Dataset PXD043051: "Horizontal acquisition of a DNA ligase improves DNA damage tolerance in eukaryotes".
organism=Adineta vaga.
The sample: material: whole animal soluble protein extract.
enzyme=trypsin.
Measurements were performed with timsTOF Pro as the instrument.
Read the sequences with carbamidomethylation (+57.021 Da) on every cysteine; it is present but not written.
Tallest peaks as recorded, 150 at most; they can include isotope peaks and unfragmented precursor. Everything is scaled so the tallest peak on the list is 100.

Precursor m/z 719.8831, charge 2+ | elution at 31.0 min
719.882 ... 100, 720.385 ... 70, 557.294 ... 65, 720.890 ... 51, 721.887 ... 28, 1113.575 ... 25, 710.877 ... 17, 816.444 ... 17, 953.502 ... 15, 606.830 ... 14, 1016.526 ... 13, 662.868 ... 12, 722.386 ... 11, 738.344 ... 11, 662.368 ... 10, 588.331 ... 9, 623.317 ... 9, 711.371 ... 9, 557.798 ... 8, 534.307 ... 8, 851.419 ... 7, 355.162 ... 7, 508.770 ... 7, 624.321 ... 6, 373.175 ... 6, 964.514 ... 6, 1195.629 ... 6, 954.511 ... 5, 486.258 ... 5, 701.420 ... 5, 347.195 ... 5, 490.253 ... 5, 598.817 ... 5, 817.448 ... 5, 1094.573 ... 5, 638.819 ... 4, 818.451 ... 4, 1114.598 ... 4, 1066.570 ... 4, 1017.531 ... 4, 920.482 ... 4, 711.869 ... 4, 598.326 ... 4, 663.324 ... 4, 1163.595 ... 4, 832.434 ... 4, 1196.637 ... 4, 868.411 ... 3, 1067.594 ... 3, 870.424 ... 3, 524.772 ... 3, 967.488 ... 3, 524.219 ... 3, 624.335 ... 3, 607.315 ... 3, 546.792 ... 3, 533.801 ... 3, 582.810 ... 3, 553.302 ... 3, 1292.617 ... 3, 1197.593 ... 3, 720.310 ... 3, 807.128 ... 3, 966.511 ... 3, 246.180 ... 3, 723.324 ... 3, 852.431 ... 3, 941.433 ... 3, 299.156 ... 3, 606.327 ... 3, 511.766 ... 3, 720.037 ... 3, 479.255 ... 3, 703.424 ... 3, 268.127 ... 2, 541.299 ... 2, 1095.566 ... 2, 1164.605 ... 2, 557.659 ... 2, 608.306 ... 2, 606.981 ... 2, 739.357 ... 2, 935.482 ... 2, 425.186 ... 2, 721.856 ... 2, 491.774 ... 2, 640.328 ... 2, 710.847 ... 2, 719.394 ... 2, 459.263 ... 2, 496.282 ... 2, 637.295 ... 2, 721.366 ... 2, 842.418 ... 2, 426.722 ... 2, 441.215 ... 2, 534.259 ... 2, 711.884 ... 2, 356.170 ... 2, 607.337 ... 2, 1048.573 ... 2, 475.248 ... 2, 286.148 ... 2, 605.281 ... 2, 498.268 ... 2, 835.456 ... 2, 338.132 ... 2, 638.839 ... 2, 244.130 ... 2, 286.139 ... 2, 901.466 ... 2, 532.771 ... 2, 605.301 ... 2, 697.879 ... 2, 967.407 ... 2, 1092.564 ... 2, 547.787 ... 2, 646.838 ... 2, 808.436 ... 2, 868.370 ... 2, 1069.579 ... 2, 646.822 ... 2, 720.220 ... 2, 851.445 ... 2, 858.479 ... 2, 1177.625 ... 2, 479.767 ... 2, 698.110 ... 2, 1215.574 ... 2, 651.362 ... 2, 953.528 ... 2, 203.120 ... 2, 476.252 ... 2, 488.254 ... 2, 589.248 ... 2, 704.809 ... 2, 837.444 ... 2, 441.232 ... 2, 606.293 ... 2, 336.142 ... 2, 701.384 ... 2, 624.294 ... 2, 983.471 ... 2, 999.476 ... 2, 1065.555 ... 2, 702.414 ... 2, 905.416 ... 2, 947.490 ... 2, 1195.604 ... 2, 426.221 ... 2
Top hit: DKELHDILQAEK
Chance of being right: 50%
Competing matches: DKELHDIIQAEK [50%]
The sequence fits with Ile and with Leu.
Precursor neutral mass: 1437.752 Da
Assignments under the best match:
- 347.20: y3+
- 475.25: y4+
- 588.33: y5+
- 701.42: y6+
- 816.44: y7+
- 953.50: y8+
- 1066.57: y9+
- 533.80: y9++
- 1195.63: y10+
- 598.33: y10++
- 662.37: y11++
- 244.13: b2+
- 373.18: b3+
- 486.26: b4+
- 623.32: b5+
- 738.34: b6+
- 851.42: b7+
- 426.22: b7++
- 964.51: b8+
- 1092.56: b9+
- 546.79: b9++
- 1163.60: b10+
- 646.82: b11++
- 935.48: y8-H2O+
- 1048.57: y9-H2O+
- 1177.63: y10-H2O+
- 355.16: b3-H2O+
- 605.30: b5-H2O+
- 606.29: b5-NH3+
- 947.49: b8-NH3+
- 710.88: p-H2O++
- 719.88: p++
- 624.32: b5+ isotope
- 662.87: y11++ isotope
- 817.45: y7+ isotope
- 818.45: y7+ 2nd isotope
- 954.51: y8+ isotope
- 1164.61: b10+ isotope
- 1196.64: y10+ isotope